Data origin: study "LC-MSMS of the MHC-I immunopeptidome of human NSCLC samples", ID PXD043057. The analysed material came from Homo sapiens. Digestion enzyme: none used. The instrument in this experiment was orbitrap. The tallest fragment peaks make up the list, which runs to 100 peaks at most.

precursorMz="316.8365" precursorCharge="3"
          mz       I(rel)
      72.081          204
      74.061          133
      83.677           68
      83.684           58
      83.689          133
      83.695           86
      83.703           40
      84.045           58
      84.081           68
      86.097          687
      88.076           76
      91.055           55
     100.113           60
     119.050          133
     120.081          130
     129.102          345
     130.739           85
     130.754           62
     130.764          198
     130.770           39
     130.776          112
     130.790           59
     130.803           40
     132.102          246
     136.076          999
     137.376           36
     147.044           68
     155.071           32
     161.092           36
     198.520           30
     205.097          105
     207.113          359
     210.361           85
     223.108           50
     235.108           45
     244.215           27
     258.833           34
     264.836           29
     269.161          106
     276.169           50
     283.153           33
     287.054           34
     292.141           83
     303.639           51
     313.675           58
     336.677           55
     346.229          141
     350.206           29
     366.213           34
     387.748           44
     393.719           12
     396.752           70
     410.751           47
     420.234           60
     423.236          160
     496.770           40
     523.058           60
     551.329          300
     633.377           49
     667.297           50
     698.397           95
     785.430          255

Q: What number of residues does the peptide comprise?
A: Number of residues: 8.

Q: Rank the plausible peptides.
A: YSFKGPHL (confidence 99%)

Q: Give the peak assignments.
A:
- imm(K-NH3), 84.081
- imm(L/I), 86.097
- imm(F), 120.081
- y1, 132.102
- imm(Y), 136.076
- SF-CO internal, 207.113
- a2, 223.108
- SF internal, 235.108
- y2, 269.161
- y5++, 276.169
- GPH internal, 292.141
- y3, 366.213
- KGPH internal, 420.234
- y4, 423.236
- y5, 551.329
- y6, 698.397
- y7, 785.430

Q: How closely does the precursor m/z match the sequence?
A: +1.2 ppm, based on a calculated m/z of 316.8361.

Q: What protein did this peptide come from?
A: Protein ERGIC-53 (LMAN1, P49257), residues 50 to 57.

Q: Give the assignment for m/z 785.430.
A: m/z 785.430: y7, the last 7 residues (SFKGPHL), charge 1+.

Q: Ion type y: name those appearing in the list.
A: y1, y2, y3, y4, y5, y6 and y7.